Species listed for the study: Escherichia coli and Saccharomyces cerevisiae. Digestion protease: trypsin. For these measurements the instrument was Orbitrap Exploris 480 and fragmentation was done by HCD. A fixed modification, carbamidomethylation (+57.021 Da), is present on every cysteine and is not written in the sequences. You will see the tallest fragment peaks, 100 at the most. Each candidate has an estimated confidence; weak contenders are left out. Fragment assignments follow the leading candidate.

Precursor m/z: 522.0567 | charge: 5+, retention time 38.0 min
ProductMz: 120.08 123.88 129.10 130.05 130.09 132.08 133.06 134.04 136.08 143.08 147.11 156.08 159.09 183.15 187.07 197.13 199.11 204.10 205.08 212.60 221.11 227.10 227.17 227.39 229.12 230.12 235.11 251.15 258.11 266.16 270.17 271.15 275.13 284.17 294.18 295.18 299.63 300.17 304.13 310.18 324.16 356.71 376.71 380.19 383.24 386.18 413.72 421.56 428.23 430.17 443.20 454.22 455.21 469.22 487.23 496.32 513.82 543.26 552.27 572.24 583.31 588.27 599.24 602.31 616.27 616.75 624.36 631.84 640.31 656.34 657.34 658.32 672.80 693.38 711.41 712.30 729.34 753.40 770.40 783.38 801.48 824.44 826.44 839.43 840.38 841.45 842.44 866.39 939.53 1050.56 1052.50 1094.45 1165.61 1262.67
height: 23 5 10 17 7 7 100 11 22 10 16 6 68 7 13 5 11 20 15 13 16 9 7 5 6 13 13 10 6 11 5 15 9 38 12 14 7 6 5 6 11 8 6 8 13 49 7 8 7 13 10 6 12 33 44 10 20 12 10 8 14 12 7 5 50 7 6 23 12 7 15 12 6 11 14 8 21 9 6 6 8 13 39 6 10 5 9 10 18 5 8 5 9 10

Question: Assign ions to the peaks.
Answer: 129.10 y1-H2O+ | 130.09 y1-NH3+ | 136.08 Y immonium | 147.11 y1+ | 159.09 W immonium | 199.11 internal PE-CO | 227.10 internal PE | 229.12 internal ID | 235.11 b4-H2O++ | 251.15 internal HL | 266.16 y2-H2O+ | 271.15 b2+ | 284.17 y2+ | 299.63 b5-H2O++ | 324.16 internal PPE | 380.19 internal EHL | 383.24 y3+ | 386.18 b3+ | 413.72 y7++ | 421.56 y11+++ | 430.17 internal YEH | 455.21 internal PEID | 469.22 b4-H2O+ | 487.23 b4+ | 496.32 y4+ | 552.27 internal PPEID | 583.31 y10++ | 599.24 b5-NH3+ | 602.31 y15+++ | 616.27 b5+ | 631.84 y11++ | 672.80 b10++ | 711.41 y6+ | 826.44 y7+ | 939.53 y8+ | 1050.56 y9-H2O+ | 1094.45 b8+ | 1165.61 y10+ | 1262.67 y11+

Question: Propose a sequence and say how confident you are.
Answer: RNDTEWYEHLPPEIDSQLVHK [0.99]

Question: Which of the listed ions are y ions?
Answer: y1, y2, y3, y4, y6, y7, y8, y10, y11 and y15.

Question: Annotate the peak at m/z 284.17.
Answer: m/z 284.17 = y2+; the last 2 residues (HK), charge 1+.